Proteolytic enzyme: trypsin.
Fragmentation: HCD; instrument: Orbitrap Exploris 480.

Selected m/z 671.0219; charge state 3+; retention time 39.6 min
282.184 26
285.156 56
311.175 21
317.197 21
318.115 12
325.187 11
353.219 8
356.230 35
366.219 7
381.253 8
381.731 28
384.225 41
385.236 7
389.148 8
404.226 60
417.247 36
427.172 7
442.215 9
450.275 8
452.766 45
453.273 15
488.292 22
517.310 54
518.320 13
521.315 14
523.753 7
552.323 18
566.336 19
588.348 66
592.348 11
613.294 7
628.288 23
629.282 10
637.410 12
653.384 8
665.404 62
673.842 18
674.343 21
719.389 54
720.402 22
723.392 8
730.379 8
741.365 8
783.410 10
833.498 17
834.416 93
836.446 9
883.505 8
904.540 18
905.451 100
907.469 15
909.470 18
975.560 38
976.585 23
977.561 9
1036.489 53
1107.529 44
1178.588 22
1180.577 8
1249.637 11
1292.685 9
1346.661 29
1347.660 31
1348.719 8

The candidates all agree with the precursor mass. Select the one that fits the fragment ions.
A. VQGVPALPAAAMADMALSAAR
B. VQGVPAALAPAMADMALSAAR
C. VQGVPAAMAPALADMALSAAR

The answer is VQGVPALPAAAMADMALSAAR, option A.

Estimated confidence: confident, 99%
Annotation: 317.197 y3; 404.226 y4; 517.310 y5; 588.348 y6; 719.389 y7; 834.416 y8; 905.451 y9; 1036.489 y10; 1107.529 y11; 1178.588 y12; 1346.661 y14; 673.842 y14^2; 730.379 y15^2; 285.156 b3; 384.225 b4; 552.323 b6; 665.404 b7; 833.498 b9; 904.540 b10; 975.560 b11; 1292.685 b14; 366.219 b4-H2O; 356.230 a4; 282.184 int PAL; 311.175 int PAAA; 318.115 int MAD; 325.187 int GVPA; 353.219 int ALPA; 381.253 int VPAL; 389.148 int AMAD; 442.215 int PAAAM; 450.275 int PALPA; 674.343 y14^2 M+1; 1347.660 y14 M+1